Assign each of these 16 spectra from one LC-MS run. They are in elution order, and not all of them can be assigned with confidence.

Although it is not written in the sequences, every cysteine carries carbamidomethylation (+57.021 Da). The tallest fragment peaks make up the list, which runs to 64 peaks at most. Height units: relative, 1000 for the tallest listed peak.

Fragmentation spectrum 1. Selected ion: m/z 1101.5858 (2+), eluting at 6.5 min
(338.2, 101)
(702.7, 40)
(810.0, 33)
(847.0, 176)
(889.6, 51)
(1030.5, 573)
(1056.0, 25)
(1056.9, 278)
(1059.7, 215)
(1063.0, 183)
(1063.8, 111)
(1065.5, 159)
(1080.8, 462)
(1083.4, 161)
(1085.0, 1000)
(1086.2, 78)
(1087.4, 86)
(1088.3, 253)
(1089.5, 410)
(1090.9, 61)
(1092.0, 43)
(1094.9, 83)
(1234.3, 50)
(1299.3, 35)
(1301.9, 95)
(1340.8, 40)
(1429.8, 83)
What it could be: no confident match
Precursor neutral mass: 2201.157 Da

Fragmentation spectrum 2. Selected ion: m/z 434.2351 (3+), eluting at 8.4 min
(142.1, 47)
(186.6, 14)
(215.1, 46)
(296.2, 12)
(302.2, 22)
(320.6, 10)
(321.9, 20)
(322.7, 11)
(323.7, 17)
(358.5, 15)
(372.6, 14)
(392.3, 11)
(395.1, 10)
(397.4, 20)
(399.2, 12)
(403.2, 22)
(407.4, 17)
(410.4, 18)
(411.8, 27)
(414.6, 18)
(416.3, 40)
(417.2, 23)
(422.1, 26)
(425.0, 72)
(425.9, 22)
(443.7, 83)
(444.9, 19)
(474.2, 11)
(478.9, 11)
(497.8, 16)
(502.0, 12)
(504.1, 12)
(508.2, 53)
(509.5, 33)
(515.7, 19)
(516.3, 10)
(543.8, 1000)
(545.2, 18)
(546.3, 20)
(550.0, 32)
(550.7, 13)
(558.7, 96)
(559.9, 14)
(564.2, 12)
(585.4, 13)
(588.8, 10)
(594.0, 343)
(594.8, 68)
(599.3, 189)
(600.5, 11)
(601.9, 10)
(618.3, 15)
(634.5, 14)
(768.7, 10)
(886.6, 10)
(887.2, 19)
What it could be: unassigned
Precursor neutral mass: 1299.683 Da

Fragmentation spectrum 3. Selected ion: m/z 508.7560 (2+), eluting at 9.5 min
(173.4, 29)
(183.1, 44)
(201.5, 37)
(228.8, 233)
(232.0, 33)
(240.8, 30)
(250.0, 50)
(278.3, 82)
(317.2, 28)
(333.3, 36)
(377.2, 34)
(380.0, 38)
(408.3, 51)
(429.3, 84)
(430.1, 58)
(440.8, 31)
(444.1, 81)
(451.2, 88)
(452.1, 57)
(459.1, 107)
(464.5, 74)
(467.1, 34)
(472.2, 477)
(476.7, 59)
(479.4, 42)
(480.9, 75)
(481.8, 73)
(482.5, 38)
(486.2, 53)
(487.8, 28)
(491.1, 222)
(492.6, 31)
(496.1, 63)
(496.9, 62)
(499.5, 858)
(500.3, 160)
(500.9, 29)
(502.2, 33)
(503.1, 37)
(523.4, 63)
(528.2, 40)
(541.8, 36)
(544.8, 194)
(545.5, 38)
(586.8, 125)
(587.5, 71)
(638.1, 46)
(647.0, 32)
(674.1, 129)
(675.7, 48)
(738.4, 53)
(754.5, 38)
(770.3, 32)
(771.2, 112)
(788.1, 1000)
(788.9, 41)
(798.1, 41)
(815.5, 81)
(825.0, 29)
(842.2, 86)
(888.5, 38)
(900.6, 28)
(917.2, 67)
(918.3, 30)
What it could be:
1. VENSDPVTR 90%
Precursor neutral mass: 1015.497 Da
Peak assignments:
788.1  y7
499.5  precursor-H2O++
472.2  y4
228.8  b2
544.8  b5
674.1  y6
771.2  y7-NH3
459.1  y8++
842.2  b8
917.2  y8
918.3  y8 isotope

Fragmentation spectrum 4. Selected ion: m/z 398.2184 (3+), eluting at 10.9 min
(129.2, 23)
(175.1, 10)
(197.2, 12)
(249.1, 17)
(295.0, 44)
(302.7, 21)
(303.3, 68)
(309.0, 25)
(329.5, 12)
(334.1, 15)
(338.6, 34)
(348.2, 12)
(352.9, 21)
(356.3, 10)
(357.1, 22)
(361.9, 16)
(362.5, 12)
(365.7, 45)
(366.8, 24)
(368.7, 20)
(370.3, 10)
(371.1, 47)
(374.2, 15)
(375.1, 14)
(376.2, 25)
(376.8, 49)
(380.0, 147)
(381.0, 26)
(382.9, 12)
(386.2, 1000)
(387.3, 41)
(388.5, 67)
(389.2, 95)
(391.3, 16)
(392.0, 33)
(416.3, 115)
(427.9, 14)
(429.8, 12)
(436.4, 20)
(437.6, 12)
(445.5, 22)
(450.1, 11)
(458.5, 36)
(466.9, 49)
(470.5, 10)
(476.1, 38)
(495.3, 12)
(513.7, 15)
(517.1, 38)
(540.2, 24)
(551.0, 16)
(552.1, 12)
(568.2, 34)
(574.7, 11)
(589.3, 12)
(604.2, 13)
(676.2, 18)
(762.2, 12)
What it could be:
1. LKAEM[+15.9949]STLQR 95%
Precursor neutral mass: 1191.633 Da
Peak assignments:
416.3  y3
389.2  b7++
376.2  y6++
540.2  y9++
302.7  y5++

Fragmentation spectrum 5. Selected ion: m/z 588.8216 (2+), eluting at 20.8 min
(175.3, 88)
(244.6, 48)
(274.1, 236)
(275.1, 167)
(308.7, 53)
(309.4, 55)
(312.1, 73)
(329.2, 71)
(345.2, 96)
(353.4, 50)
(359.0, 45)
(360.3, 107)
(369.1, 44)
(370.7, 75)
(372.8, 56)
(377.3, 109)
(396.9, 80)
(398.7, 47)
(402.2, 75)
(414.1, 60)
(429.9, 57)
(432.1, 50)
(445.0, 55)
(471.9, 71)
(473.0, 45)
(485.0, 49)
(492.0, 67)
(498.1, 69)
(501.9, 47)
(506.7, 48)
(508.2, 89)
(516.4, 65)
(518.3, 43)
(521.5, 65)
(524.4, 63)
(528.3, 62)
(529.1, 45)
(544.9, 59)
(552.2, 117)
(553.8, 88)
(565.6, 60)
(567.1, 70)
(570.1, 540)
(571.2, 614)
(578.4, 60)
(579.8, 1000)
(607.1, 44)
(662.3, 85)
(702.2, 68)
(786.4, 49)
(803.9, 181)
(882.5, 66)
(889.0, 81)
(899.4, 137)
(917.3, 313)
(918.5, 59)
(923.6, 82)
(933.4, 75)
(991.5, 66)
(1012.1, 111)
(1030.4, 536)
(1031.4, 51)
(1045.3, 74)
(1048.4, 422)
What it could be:
1. KGTVECELLK 80%
Precursor neutral mass: 1175.629 Da
Peak assignments:
579.8  precursor-H2O++
1030.4  b9
1048.4  y9
917.3  b8
899.4  b8-H2O
662.3  y5
498.1  b5-NH3
991.5  y8
369.1  b4-NH3

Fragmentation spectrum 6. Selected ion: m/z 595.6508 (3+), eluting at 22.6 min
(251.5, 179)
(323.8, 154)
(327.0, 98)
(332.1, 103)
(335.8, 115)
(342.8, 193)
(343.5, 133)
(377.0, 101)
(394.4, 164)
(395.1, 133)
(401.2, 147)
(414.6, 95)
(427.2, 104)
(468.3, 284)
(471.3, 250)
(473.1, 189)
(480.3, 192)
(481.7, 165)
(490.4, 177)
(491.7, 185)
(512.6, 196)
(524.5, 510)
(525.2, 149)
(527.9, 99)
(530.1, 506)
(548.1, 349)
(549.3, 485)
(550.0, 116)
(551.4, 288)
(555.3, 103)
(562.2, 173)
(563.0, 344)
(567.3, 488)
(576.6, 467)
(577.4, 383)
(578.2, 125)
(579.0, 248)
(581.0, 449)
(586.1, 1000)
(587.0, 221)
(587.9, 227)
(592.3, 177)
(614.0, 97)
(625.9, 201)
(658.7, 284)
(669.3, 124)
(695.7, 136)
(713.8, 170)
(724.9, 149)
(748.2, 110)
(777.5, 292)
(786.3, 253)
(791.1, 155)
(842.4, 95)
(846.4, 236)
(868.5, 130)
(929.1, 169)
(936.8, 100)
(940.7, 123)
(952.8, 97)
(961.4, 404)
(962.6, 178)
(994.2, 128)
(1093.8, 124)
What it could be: no confident match
Precursor neutral mass: 1783.931 Da

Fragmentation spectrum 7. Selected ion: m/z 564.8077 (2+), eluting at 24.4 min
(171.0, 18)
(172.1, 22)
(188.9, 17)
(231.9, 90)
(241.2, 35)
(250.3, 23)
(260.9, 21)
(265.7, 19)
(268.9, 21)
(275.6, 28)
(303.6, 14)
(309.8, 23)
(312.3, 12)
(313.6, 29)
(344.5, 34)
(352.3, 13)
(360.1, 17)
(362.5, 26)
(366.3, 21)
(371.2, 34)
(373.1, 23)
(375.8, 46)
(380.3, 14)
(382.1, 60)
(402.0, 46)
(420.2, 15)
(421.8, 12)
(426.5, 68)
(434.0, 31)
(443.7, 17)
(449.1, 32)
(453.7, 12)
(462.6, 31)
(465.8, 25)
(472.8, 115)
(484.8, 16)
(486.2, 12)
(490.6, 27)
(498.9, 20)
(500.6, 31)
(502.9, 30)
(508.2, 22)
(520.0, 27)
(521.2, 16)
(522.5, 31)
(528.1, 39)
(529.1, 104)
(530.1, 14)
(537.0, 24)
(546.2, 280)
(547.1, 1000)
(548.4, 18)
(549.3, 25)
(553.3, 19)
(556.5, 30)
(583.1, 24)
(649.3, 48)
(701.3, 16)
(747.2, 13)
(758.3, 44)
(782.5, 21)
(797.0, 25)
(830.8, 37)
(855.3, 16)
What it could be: no confident match
Precursor neutral mass: 1127.601 Da

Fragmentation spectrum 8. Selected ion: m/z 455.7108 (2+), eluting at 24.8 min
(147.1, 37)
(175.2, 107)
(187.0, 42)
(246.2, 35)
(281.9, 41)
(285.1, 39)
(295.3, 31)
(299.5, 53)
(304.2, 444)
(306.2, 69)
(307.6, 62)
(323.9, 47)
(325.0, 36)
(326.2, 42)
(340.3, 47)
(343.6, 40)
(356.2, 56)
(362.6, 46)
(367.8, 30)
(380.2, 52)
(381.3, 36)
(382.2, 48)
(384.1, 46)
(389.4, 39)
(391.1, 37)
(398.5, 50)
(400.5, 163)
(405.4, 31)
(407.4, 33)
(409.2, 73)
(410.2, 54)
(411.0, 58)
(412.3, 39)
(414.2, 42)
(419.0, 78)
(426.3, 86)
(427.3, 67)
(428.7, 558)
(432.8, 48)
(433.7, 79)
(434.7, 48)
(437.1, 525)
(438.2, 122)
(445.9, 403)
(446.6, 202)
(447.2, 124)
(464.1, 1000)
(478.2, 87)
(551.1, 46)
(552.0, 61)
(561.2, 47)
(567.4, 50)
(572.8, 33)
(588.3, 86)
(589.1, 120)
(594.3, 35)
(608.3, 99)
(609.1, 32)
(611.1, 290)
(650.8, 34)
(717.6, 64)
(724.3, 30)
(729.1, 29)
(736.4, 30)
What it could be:
1. EGLFCER 90%
Precursor neutral mass: 909.407 Da
Peak assignments:
464.1  y3
304.2  y2
611.1  y4
446.6  precursor-H2O++
589.1  b5-H2O
175.2  y1
187.0  b2
736.4  b6
724.3  y5

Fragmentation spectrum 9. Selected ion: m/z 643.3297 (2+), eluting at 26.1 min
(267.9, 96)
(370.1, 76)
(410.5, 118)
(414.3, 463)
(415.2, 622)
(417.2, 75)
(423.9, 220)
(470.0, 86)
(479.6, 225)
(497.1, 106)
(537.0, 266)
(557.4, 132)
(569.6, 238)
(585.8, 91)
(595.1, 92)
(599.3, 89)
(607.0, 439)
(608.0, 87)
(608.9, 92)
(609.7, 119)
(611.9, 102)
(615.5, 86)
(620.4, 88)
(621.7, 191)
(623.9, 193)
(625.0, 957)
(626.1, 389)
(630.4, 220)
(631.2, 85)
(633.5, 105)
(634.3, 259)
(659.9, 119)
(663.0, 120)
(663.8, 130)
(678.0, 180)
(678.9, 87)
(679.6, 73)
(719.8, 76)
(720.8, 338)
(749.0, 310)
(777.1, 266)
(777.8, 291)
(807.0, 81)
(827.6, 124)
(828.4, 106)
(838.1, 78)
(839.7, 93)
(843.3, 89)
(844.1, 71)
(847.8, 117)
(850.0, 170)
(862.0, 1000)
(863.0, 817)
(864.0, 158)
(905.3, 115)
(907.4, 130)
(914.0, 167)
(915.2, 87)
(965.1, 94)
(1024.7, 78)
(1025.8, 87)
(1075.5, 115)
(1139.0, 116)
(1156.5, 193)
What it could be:
1. GSAYEVAAIYNK 30%
Precursor neutral mass: 1284.645 Da
Peak assignments:
607.0  b6
749.0  b8
537.0  y4
634.3  precursor-H2O++
423.9  y3
678.0  b7
608.0  b6 isotope
678.9  b7 isotope

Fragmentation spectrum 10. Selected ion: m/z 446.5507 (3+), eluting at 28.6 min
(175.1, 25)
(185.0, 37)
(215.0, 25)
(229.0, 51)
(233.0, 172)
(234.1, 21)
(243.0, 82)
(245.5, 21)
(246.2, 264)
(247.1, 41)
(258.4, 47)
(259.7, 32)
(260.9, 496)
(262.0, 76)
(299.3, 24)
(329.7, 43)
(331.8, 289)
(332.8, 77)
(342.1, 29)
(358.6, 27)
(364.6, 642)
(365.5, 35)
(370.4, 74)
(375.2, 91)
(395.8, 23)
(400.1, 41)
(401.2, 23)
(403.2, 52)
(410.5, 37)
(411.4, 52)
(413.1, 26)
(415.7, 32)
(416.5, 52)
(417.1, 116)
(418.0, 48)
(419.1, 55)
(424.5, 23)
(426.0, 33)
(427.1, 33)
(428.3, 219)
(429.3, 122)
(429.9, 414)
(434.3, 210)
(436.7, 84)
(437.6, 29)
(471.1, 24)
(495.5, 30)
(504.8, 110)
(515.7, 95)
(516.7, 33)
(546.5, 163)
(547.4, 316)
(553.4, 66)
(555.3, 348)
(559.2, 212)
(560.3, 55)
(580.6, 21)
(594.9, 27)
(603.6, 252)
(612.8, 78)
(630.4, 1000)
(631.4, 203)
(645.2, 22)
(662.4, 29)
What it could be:
1. LDTPTFFHGM[+15.9949]R 45%
Precursor neutral mass: 1336.630 Da
Peak assignments:
555.3  y9++
546.5  y9-H2O++
504.8  y8++
175.1  y1

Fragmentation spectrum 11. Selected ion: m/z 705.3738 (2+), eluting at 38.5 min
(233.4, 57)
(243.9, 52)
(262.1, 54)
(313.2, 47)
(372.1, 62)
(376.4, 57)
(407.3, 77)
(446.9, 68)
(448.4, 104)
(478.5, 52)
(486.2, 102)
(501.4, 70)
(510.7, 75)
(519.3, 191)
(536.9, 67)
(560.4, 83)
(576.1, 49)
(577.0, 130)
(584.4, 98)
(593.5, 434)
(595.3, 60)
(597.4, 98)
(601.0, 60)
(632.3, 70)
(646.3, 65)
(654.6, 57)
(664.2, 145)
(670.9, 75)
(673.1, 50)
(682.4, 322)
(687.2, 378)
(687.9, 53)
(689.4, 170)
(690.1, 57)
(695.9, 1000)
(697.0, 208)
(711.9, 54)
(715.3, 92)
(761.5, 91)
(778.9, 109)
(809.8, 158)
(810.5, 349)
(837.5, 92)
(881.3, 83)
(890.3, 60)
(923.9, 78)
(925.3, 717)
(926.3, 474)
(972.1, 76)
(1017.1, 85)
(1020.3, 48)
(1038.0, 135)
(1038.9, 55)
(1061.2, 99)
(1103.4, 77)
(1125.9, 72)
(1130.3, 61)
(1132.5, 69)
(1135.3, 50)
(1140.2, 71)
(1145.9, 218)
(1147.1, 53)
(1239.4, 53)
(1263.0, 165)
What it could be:
1. [-17.0265]-QIFIDKYGLSDK 99%
Precursor neutral mass: 1408.733 Da
Peak assignments:
695.9  precursor-H2O++
593.5  y10++
810.5  y7
682.4  y6
519.3  y5
584.4  y10-H2O++
501.4  y5-H2O
372.1  b3
262.1  y2

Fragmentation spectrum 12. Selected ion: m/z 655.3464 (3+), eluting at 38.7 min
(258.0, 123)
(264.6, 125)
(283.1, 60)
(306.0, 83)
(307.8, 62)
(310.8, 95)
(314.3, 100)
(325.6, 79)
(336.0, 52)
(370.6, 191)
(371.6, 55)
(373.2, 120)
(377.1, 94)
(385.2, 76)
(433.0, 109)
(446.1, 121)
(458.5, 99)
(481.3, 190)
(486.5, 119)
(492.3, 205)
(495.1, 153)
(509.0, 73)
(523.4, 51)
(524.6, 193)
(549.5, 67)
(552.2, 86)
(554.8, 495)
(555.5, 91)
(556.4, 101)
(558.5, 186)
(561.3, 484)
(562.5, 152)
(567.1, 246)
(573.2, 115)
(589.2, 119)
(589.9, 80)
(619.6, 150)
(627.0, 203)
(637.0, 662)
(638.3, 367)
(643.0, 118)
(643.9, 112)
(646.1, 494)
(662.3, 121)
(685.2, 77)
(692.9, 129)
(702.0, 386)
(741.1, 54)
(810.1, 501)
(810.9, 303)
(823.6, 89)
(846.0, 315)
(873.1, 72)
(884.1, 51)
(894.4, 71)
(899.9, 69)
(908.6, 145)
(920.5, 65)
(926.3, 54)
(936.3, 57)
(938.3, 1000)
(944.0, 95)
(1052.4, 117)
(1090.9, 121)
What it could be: not identified
Precursor neutral mass: 1963.017 Da

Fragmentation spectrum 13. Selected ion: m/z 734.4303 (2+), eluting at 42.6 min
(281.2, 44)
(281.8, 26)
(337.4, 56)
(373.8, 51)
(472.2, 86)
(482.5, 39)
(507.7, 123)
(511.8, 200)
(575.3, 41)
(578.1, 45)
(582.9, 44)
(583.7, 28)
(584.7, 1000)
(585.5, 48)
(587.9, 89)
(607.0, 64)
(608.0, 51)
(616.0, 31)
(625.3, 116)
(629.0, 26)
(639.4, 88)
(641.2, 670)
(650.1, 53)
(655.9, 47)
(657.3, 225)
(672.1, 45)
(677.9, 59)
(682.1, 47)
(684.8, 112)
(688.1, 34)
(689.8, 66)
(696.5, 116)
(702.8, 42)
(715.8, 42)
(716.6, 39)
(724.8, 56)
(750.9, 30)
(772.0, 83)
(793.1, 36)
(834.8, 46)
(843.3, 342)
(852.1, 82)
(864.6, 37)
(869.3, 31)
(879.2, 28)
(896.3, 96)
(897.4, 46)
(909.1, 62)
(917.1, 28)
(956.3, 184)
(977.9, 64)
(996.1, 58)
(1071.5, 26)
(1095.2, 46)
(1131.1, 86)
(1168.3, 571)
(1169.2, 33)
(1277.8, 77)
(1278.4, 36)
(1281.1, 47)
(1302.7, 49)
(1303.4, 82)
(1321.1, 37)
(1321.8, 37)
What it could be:
1. LAIVNNFALHEVK 50%
Precursor neutral mass: 1466.846 Da
Peak assignments:
843.3  y7
956.3  b9
625.3  y5 or b6
696.5  y6
772.0  b7
677.9  y12++
1071.5  y9

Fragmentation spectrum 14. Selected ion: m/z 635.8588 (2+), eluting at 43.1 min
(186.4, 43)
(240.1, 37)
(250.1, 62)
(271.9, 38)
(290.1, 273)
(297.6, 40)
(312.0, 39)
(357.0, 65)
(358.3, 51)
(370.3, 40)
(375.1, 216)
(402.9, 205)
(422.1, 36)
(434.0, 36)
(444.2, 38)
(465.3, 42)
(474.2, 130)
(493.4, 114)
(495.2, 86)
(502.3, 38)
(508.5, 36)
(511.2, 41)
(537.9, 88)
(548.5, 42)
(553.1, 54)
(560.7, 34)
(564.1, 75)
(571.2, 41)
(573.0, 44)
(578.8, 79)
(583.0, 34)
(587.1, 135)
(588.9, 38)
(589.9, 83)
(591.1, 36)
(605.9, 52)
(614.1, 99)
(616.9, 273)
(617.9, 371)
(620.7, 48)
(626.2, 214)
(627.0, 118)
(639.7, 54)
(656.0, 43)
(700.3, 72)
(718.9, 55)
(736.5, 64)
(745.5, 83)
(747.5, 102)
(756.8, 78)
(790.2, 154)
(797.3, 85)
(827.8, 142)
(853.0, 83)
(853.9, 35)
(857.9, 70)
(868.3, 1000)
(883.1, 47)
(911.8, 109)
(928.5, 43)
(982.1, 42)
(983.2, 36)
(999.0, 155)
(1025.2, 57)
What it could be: no confident match
Precursor neutral mass: 1269.703 Da

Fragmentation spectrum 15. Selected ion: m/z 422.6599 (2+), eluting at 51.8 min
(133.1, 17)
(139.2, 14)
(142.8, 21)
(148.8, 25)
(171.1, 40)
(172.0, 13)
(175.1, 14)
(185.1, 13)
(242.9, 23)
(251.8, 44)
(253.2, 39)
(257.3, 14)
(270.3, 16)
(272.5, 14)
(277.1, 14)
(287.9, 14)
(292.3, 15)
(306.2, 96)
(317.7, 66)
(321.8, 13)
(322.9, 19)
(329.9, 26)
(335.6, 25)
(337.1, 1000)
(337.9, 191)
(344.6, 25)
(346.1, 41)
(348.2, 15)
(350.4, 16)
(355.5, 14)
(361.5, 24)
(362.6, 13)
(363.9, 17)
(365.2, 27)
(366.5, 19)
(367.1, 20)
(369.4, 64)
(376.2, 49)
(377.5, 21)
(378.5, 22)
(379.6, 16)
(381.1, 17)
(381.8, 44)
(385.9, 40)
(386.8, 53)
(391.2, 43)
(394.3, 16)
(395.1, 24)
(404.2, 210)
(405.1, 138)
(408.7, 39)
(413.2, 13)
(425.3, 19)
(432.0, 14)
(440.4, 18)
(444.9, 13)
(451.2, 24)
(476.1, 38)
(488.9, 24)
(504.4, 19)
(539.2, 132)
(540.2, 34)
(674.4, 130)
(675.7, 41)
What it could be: no confident match
Precursor neutral mass: 843.305 Da

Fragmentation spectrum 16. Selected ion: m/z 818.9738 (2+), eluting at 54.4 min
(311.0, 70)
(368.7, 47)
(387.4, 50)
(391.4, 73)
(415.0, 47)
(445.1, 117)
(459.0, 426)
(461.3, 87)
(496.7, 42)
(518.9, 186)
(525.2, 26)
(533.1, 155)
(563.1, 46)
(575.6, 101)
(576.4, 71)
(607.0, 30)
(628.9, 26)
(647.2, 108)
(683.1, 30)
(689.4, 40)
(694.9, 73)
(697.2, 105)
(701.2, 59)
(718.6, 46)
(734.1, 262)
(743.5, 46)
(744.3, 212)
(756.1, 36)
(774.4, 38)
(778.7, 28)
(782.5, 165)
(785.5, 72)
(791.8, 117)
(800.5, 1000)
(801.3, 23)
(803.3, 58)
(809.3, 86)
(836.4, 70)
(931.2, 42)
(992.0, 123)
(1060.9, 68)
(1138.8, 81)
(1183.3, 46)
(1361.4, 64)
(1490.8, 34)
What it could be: unassigned
Precursor neutral mass: 1635.933 Da

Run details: Taxon: Trichococcus patagoniensis. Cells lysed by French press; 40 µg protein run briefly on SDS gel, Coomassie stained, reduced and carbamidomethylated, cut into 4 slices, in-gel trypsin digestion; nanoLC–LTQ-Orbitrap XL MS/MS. The sample: strain: DSM 18806T; material: cells; treatment: growth at 0 °C; extract: French press lysate, in-gel tryptic digest; fraction: gel slice a. Enzymatic digestion was performed using trypsin. The method of fragmentation was CID. Fragment m/z values are accurate only to about 0.5.